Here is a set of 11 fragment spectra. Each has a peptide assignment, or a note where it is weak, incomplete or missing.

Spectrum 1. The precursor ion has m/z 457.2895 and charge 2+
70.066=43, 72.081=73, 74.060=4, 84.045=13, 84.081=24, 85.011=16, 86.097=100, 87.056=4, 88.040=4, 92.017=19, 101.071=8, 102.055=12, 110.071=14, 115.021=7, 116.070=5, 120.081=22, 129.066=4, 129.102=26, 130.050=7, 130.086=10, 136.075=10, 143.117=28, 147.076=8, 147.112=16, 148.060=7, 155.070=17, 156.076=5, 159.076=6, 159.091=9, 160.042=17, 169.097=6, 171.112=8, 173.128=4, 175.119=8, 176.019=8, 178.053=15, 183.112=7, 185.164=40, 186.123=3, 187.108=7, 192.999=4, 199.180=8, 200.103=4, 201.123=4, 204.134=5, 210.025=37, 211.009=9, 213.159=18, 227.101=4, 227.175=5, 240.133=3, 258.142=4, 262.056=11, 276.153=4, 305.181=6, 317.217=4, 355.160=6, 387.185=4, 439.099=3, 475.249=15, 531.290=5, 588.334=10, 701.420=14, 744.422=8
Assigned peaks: 147.112 y1 +K, 276.153 y2 +E, 475.249 y4 +AQ, 588.334 y5 +I, 701.420 y6 +L, 213.159 b2 +VL, 129.102 y1-H2O, 130.086 y1-NH3, 258.142 y2-H2O, 387.185 y3-NH3, 185.164 a2, 72.081 V immonium, 84.045 E-H2O immonium, 84.081 K-NH3 immonium, 86.097 L/I immonium, 101.071 Q immonium, 102.055 E immonium
Match: VLLIAQEK (prob. 80%); else other (prob. 20%)
Observed mass: 912.564 Da

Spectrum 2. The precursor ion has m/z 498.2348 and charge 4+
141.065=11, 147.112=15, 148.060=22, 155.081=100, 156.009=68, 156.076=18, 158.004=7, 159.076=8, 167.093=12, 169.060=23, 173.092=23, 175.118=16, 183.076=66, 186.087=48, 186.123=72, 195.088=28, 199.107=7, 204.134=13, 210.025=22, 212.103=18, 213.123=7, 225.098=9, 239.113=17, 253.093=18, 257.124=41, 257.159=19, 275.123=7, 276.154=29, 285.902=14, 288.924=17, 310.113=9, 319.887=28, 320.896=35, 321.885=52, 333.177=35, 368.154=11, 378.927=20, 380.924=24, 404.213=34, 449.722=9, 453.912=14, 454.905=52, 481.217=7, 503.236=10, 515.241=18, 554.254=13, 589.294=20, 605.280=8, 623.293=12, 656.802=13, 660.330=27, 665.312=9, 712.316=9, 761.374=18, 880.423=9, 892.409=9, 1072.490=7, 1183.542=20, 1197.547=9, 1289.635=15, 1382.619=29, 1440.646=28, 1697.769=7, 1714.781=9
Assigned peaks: 148.060 y1 +E, 276.154 y2 +K, 333.177 y3 +G, 167.093 y3++, 404.213 y4 +A, 589.294 y6 +GQ, 660.330 y7 +A, 761.374 y8 +T, 449.722 y9++ +H, 1714.781 b17, 515.241 y5-NH3, 880.423 y9-H2O, 183.076 b2-H2O, 368.154 b4-H2O, 1440.646 b14-H2O, 173.092 a2, 257.124 int(AGQ), 257.159 int(AGK), 310.113 int(GHD), 503.236 int(HDIH)
Match: EAGQFGHDIHHTAGQAGKE (prob. 90%)
Calculated mass: 1988.9089 Da
Share of listed intensity explained: 32%
Cleavages seen: 8 of 18
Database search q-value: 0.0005
Taxon: Homo sapiens
Observed mass: 1988.910 Da

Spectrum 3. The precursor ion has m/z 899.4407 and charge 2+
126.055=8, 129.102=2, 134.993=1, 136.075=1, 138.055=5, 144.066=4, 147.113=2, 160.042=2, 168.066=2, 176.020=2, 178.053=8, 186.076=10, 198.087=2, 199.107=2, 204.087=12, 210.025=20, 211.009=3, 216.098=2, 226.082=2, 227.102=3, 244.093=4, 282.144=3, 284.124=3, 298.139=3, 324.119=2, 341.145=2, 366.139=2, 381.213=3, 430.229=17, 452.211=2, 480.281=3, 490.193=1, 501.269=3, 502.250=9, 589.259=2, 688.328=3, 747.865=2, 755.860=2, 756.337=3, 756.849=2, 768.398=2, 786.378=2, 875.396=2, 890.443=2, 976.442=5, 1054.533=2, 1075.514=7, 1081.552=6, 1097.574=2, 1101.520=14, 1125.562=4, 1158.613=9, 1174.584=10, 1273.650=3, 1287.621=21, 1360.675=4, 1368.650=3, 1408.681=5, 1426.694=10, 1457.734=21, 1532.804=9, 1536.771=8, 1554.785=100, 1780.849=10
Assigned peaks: 147.113 y1 +K, 298.139 y2 +E[Cation:Na], 452.211 y4 +PG, 875.396 y8, 976.442 y9 +T, 1075.514 y10 +V, 1174.584 y11 +V, 1273.650 y12 +V, 1360.675 y13 +S, 1457.734 y14 +P, 1554.785 y15 +P, 244.093 b2 +QD, 341.145 b3 +P, 129.102 y1-H2O, 1536.771 y15-H2O, 226.082 b2-H2O, 324.119 b3-NH3, 1426.694 b14-NH3, 216.098 a2, 890.443 precursor-H2O++, 282.144 int(PPS), 381.213 int(PPSV), 480.281 int(PPSVV)
Match: QDPPSVVVTSHQAPGEK, carrying a sodium ion in place of a proton (+21.982 Da) at an undetermined site (prob. 90%)
Taxon: Homo sapiens
Observed mass: 1796.867 Da

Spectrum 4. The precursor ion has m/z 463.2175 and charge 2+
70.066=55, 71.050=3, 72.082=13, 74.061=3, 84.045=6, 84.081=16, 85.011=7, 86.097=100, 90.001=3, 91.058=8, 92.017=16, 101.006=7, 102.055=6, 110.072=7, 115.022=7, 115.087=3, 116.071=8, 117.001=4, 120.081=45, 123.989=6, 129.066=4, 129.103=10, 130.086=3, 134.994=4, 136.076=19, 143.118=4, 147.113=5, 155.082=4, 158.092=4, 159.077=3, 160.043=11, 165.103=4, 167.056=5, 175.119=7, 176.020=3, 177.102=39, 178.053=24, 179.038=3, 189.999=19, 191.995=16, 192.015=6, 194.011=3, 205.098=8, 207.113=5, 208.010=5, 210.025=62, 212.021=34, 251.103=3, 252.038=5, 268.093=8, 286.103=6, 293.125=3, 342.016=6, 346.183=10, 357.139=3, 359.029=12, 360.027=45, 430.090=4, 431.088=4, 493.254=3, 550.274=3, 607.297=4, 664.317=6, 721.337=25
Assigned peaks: 175.119 y1 +R, 346.183 y4 +GGG, 493.254 y5 +F, 550.274 y6 +G, 607.297 y7 +G, 664.317 y8 +G, 721.337 y9 +G, 205.098 b2 +GF, 158.092 y1-NH3, 177.102 a2, 120.081 F immonium
Match: GFGGGGFGGGR (prob. 95%)
Calculated mass: 924.4202 Da
Share of listed intensity explained: 20%
Cleavages seen: 7 of 10
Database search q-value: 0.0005
Taxon: Homo sapiens
Observed mass: 924.420 Da

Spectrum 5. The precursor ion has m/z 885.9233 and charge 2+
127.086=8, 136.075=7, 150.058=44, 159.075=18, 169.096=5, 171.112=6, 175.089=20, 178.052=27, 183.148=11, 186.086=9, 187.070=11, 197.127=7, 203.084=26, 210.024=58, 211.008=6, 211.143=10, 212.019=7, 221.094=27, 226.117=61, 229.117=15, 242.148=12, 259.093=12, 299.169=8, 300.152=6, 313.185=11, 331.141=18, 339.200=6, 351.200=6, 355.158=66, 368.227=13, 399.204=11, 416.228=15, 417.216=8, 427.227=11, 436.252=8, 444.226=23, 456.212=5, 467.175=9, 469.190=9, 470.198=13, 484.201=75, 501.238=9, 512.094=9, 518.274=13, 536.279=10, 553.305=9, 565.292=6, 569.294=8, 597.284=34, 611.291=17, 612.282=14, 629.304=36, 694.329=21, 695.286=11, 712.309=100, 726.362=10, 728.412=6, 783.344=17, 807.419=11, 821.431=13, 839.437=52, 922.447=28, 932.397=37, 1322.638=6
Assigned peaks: 150.058 y1 +M, 221.094 y2 +A, 932.397 y8, 203.084 b2 +AM, 331.141 b4 +AG, 444.226 b5 +L, 629.304 b7 +GQ, 726.362 b8 +P, 839.437 b9 +L, 1322.638 b13, 611.291 b7-H2O, 612.282 b7-NH3, 821.431 b9-H2O, 175.089 a2, 416.228 a5, 242.148 int(AGL), 299.169 int(LGQ), 300.152 int(LDA), 339.200 int(QPL), 355.158 int(PQE), 436.252 int(QPLP), 484.201 int(PQEE), 565.292 int(PLPQE), 597.284 int(PQEEL), 712.309 int(PQEELD)
Match: AMAGLGQPLPQEELDAM (prob. 99%)
Calculated mass: 1769.8328 Da
Share of listed intensity explained: 56%
Cleavages seen: 9 of 16
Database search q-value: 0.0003
Taxon: Homo sapiens
Observed mass: 1769.832 Da

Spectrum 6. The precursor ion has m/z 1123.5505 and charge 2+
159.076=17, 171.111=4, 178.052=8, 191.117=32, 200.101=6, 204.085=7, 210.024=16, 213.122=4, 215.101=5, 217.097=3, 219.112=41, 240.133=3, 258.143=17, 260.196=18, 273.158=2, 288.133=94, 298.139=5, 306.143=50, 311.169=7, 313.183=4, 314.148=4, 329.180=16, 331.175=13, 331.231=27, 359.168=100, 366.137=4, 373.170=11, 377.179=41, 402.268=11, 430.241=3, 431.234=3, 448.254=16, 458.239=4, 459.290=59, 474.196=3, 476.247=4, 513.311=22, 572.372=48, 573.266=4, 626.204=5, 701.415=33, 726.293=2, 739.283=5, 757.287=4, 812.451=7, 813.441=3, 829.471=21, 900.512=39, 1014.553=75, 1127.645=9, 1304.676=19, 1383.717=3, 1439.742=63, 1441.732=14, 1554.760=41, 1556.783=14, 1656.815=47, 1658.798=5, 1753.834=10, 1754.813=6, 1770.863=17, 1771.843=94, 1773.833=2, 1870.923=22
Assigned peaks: 260.196 y2 +LK, 331.231 y3 +A, 402.268 y4 +A, 459.290 y5 +G, 572.372 y6 +L, 701.415 y7 +E, 829.471 y8 +Q, 900.512 y9 +A, 1014.553 y10 +N, 1127.645 y11 +I, 1439.742 y15, 1554.760 y16 +D, 219.112 b2 +AF, 306.143 b3 +S, 377.179 b4 +A, 476.247 b5 +V, 812.451 y8-NH3, 288.133 b3-H2O, 359.168 b4-H2O, 458.239 b5-H2O, 573.266 b6-H2O, 191.117 a2, 448.254 a5, 159.076 int(SA), 171.111 int(AV), 200.101 int(AQ), 215.101 int(VD), 240.133 int(SAV-H2O), 258.143 int(SAV), 311.169 int(TIN-H2O), 313.183 int(LGAA), 329.180 int(TIN), 373.170 int(SAVD)
Match: AFSAVDTDGN[Ammonia-loss]GTINAQELGAALK (prob. 70%); else other (prob. 30%)
Observed mass: 2245.086 Da

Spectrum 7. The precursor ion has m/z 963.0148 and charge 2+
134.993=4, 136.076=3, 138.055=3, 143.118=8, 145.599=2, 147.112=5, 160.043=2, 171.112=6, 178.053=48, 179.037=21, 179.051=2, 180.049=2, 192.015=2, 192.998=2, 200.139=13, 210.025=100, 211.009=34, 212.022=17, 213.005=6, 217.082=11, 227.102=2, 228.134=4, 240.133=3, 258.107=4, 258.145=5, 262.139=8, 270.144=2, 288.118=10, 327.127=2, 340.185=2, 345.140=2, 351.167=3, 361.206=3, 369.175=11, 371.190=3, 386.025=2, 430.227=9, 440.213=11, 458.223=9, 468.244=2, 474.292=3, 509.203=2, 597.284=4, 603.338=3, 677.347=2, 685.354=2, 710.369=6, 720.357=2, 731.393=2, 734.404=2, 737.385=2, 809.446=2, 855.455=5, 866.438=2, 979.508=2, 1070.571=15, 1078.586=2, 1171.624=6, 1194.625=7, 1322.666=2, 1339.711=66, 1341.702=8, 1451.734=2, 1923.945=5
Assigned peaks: 147.112 y1 +K, 262.139 y2 +D, 361.206 y3 +V, 474.292 y4 +I, 603.338 y5 +E, 731.393 y6 +Q, 1070.571 y9 +PEI, 1171.624 y10 +T, 1339.711 y12 +PA, 734.404 y13++ +K, 171.112 b2 +GL, 258.145 b3 +S, 458.223 b5 +EA, 855.455 b9, 1194.625 b12 +PEI, 1451.734 b14 +QE, 240.133 b3-H2O, 369.175 b4-H2O, 440.213 b5-H2O, 737.385 b8-NH3, 468.244 b10-NH3++, 143.118 a2, 430.227 a5, 270.144 int(PAT), 288.118 int(SEA), 340.185 int(PEI), 371.190 int(EIQ), 597.284 int(PEIQE), 710.369 int(PEIQEI)
Match: GLSEAKPATPEIQEIVDK (prob. 99%)
Calculated mass: 1924.0153 Da
Share of listed intensity explained: 40%
Cleavages seen: 12 of 17
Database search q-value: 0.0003
Taxon: Homo sapiens
Observed mass: 1924.015 Da

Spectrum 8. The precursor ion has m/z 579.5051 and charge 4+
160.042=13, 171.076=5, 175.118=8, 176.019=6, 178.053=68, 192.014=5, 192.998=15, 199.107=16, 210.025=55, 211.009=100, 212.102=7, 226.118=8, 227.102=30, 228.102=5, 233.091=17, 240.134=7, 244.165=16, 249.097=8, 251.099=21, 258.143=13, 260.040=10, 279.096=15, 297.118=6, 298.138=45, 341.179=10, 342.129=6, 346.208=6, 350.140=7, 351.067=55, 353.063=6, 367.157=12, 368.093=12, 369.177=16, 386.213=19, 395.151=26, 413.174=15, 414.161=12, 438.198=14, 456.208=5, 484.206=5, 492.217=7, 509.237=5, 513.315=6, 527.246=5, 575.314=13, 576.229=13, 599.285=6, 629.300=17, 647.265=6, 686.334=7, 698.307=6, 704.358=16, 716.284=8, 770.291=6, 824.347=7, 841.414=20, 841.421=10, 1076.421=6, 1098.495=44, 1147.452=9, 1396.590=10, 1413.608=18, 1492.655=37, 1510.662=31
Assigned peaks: 346.208 y3 +AQK, 575.314 y6 +ASA, 704.358 y7 +E, 841.414 y8 +H, 1098.495 y10 +PC[Carbamidomethyl], 1413.608 y14, 1510.662 y15 +P, 279.096 b2 +YD, 576.229 b5 +PEA, 647.265 b6 +A, 258.143 y2-NH3, 492.217 y9-H2O++, 1396.590 y14-NH3, 698.307 y14-H2O++, 1492.655 y15-H2O, 716.284 b7-H2O, 251.099 a2, 226.118 int(APG), 298.138 int(PEA), 342.129 int(DPE), 369.177 int(PEAA), 395.151 int(PC[Carbamidomethyl]H), 413.174 int(PGSGN), 456.208 int(PEAAS), 527.246 int(PEAASA)
Match: YDPEAASAPGSGNPC[Carbamidomethyl]HEASAAQK (prob. 90%)
Calculated mass: 2313.9920 Da
Share of listed intensity explained: 40%
Cleavages seen: 10 of 22
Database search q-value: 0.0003
Taxon: Homo sapiens
Observed mass: 2313.991 Da

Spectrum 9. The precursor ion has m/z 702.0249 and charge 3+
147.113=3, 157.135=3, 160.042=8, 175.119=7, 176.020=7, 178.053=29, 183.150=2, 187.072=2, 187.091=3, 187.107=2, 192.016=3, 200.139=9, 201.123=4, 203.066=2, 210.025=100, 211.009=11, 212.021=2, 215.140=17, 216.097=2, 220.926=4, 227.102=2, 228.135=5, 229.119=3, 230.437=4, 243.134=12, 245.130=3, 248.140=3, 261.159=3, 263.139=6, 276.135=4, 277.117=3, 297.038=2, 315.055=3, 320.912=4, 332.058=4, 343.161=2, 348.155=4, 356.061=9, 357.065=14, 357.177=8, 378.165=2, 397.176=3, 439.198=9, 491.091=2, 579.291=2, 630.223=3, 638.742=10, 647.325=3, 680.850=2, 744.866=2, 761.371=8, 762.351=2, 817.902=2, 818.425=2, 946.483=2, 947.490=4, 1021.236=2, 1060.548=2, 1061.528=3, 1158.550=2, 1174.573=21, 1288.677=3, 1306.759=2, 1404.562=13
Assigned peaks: 175.119 y1 +R, 647.325 y5, 761.371 y6 +N, 946.483 y7 +K[Carbamidomethyl], 1060.548 y8 +N, 1174.573 y9 +N, 817.902 y13++, 243.134 b2 +LE, 357.177 b3 +N, 215.140 a2
Match: LENLFEALNNK[Carbamidomethyl]NC[Carbamidomethyl]QALR (prob. 90%)
Calculated mass: 2103.0531 Da
Share of listed intensity explained: 20%
Cleavages seen: 9 of 16
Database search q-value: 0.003
Taxon: Homo sapiens
Observed mass: 2103.053 Da

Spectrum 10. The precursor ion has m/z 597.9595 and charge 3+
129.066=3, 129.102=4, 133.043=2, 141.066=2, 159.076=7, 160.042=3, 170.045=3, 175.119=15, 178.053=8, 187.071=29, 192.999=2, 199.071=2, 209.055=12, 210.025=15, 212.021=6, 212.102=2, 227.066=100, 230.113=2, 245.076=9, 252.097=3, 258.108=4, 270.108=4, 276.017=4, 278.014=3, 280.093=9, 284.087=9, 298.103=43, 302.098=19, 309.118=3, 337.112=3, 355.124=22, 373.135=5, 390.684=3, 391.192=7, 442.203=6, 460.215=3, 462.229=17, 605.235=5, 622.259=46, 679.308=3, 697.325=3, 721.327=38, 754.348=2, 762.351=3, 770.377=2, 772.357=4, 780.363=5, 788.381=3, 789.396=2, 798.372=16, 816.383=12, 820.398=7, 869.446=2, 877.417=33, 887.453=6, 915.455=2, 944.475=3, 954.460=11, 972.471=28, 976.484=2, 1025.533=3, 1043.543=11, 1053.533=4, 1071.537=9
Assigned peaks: 175.119 y1 +R, 391.192 y3 +TD, 462.229 y4 +A, 622.259 y5 +C[Carbamidomethyl], 721.327 y6 +V, 820.398 y7 +V, 877.417 y8 +G, 976.484 y9 +V, 460.215 b4, 816.383 b8, 915.455 b9 +V, 972.471 b10 +G, 1071.537 b11 +V, 605.235 y5-NH3, 199.071 b2-H2O, 442.203 b4-H2O, 697.325 b7-H2O, 798.372 b8-H2O, 954.460 b10-H2O, 1053.533 b11-H2O, 887.453 a9, 944.475 a10, 1043.543 a11, 141.066 int(GT-H2O), 159.076 int(GT), 133.043 C(cam) immonium
Match: ESSRPGTTVGVVC[Carbamidomethyl]ATDR (prob. 99%)
Calculated mass: 1790.8581 Da
Share of listed intensity explained: 45%
Cleavages seen: 9 of 16
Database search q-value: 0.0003
Taxon: Homo sapiens
Observed mass: 1790.857 Da

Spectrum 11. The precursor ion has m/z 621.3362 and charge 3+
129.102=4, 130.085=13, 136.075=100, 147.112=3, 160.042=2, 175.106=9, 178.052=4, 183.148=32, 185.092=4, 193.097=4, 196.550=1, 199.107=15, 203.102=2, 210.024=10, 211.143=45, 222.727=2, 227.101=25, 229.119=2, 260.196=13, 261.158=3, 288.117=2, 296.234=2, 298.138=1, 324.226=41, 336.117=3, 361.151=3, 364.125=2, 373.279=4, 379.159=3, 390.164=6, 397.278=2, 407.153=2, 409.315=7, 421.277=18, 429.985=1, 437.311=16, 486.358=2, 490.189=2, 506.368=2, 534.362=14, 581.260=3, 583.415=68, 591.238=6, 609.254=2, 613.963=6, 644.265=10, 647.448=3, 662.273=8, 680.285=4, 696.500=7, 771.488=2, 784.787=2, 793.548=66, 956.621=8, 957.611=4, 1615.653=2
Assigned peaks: 147.112 y1 +K, 260.196 y2 +I, 373.279 y3 +I, 486.358 y4 +L, 583.415 y5 +P, 696.500 y6 +L, 793.548 y7 +P, 397.278 y7++, 956.621 y8 +Y, 203.102 b2 +TT, 609.254 b6, 680.285 b7 +A, 129.102 y1-H2O, 130.085 y1-NH3, 185.092 b2-H2O, 591.238 b6-H2O, 662.273 b7-H2O, 175.106 a2, 183.148 int(PL-CO), 199.107 int(PE-CO), 211.143 int(PL), 227.101 int(PE), 288.117 int(TAD), 298.138 int(APE), 324.226 int(LPL), 336.117 int(DGY), 390.164 int(PEY), 407.153 int(ADGY), 421.277 int(PLPL), 437.311 int(LPLI), 534.362 int(PLPLI), 647.448 int(PLPLII), 136.075 Y immonium
Match: TTADGYAPEYPLPLIIK (prob. 99%)
Calculated mass: 1860.9873 Da
Share of listed intensity explained: 88%
Cleavages seen: 11 of 16
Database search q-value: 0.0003
Taxon: Homo sapiens
Observed mass: 1860.987 Da

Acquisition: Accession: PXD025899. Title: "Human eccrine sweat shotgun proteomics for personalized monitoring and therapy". Taxonomy: Homo sapiens. The proteins underwent trypsin digestion. The peptides were measured on Q Exactive Plus. Note that fragments of known charge are reported as if singly charged.